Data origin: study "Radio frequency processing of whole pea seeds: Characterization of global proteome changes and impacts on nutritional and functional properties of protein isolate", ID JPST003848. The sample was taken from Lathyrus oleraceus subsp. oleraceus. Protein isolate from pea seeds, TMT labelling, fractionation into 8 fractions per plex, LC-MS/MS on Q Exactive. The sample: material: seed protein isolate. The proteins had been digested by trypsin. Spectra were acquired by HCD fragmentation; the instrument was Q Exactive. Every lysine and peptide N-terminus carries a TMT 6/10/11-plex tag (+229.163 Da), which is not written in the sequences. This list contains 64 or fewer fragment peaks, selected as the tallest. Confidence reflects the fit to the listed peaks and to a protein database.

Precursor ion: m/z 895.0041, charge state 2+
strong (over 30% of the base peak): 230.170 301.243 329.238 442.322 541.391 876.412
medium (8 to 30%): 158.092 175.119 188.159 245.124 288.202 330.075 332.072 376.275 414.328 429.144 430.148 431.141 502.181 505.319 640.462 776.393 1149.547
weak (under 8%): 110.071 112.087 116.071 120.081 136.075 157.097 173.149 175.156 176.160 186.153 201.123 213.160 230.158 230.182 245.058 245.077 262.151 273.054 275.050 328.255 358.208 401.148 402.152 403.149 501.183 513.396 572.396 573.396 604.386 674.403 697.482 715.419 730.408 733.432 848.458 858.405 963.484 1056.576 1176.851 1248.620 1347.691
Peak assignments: 376.28: y1; 505.32: y2; 604.39: y3; 733.43: y4; 848.46: y5; 963.48: y6; 1149.55: y8; 1248.62: y9; 1347.69: y10; 329.24: b1; 442.32: b2; 541.39: b3; 640.46: b4; 697.48: b5; 1056.58: b8; 715.42: y4-18; 301.24: a1; 414.33: a2; 513.40: a3; 157.10: int. VG; 213.16: int. IV; 245.08: int. ED; 230.17: cleaved tag
Top candidate: VIVVGEDDEVEK
Conf.: 0.99
Mods: only the fixed ones
Theoretical neutral mass: 1787.9922 Da
Mass error: +0.8 ppm
Precursor neutral mass: 1787.994 Da
Residues the ladder does not order: none